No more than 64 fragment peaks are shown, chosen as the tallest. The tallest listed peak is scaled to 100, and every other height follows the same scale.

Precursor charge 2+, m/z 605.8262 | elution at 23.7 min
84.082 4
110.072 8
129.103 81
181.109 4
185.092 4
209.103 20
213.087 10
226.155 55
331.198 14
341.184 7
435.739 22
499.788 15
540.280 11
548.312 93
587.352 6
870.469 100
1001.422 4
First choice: DPKPADAGKPSK (confidence 90%)
Precursor mass error: +2.1 ppm
Explained intensity: 92%
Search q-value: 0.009
Measured neutral mass: 1209.638 Da
Fragment annotation: 84.082 (Imm-K-NH3) | 129.103 (y1-H2O) | 185.092 (a2) | 213.087 (b2) | 226.155 (internal PK) | 331.198 (y3) | 341.184 (b3) | 435.739 (y9++) | 499.788 (y10++) | 540.280 (internal PADAGK) | 548.312 (y11++) | 587.352 (y6) | 870.469 (y9)

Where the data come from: This one is from Pseudomonas putida KT2440. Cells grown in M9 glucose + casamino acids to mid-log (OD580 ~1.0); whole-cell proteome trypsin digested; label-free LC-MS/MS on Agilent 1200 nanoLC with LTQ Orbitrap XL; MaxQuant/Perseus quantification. Experimental condition: strain: PaW85 (KT2440 isogenic); material: whole cells; genotype: rluA deletion; medium: M9 glucose + casamino acids; time: mid-log phase. Enzyme used for proteolysis: trypsin. Instrument for these spectra: LTQ Orbitrap XL.